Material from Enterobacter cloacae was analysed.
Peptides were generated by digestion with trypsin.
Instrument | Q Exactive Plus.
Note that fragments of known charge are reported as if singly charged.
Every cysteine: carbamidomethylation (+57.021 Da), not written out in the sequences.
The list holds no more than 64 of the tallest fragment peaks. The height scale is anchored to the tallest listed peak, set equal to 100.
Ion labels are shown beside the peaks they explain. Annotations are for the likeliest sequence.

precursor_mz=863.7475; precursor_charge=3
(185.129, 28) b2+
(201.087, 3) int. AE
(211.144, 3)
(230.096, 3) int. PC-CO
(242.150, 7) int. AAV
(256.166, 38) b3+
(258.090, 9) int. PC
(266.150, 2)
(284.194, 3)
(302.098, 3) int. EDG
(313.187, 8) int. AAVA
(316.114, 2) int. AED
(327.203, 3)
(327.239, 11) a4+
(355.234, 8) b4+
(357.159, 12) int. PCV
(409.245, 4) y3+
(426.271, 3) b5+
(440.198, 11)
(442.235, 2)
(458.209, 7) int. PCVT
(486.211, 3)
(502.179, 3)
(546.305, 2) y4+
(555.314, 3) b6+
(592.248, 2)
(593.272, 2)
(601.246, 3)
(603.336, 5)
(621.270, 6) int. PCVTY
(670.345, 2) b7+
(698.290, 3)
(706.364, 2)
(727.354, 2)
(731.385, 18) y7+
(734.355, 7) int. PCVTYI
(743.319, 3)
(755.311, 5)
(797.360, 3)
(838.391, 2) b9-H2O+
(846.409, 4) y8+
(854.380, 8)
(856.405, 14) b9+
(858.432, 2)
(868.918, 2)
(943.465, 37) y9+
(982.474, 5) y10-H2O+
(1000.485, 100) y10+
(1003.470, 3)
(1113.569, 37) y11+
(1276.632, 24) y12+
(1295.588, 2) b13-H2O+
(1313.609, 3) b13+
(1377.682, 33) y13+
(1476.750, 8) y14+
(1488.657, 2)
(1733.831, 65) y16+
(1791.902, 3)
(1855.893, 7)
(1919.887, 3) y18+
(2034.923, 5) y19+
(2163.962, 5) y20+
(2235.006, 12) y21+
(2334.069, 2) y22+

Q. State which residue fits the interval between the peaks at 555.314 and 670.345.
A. It works out to 115.031, which fits aspartate (D) (residue mass 115.027).

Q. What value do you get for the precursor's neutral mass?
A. Neutral mass: 2588.221 Da; formula: (m/z − 1.00728) × 3.

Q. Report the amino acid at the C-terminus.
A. Residue: lysine (K).

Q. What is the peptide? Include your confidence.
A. IAAVAEDGEPCVTYIGPDGAGHYVK
Chance of being right: 99%
Lower-ranked matches: none close

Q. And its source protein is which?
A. 6-phosphogluconate dehydrogenase, decarboxylating (gndA, A0AAW6SB85), residues 159 to 183; it is shared, with other genes numbering 2.

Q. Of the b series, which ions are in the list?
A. b2, b3, b4, b5, b6, b7, b9 and b13.

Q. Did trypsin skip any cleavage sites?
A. No.

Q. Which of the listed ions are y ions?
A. y3, y4, y7, y8, y9, y10, y11, y12, y13, y14, y16, y18, y19, y20, y21 and y22.